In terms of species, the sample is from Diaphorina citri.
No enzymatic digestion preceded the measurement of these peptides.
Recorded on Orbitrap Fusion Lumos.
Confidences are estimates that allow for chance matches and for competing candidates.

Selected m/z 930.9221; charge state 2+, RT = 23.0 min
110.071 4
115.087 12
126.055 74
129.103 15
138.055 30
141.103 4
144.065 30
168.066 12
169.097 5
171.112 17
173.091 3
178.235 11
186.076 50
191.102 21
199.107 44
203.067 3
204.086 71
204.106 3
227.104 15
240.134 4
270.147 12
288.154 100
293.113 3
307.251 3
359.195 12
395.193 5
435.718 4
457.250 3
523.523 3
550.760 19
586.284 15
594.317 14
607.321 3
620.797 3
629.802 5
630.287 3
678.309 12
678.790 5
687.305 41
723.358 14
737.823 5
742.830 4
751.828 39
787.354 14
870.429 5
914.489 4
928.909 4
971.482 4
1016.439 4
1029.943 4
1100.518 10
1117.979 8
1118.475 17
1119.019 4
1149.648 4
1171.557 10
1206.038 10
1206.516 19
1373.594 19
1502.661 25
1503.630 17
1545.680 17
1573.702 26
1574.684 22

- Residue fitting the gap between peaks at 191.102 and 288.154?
  It works out to 97.052, which fits proline (P) (residue mass 97.053).

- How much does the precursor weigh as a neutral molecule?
  Applying (m/z − 1.00728) × 2 yields 1859.830 Da.

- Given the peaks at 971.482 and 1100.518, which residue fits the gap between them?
  A difference of 129.036 is observed; it matches glutamate (E), residue mass 129.043.

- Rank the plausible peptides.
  {"VRNSHEFTEASDEAPTA": "99%"}

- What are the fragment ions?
  191.10 y2+
288.15 y3+
359.20 y4+
457.25 b4+
594.32 b5+
723.36 b6+
870.43 b7+
971.48 b8+
1100.52 b9+
550.76 b9++
1171.56 b10+
586.28 b10++
629.80 b11++
1373.59 b12+
687.31 b12++
1502.66 b13+
751.83 b13++
1573.70 b14+
787.35 b14++
173.09 y2-H2O+
270.15 y3-H2O+
620.80 b11-H2O++
678.31 b12-H2O++
678.79 b12-NH3++
742.83 b13-H2O++
141.10 int(AP-CO)
169.10 int(AP)
171.11 int(PT-CO)
199.11 int(PT)
203.07 int(SD)
110.07 imm(H)

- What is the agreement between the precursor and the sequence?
  The calculated m/z equals 930.9216; accordingly, the error equals +0.6 ppm.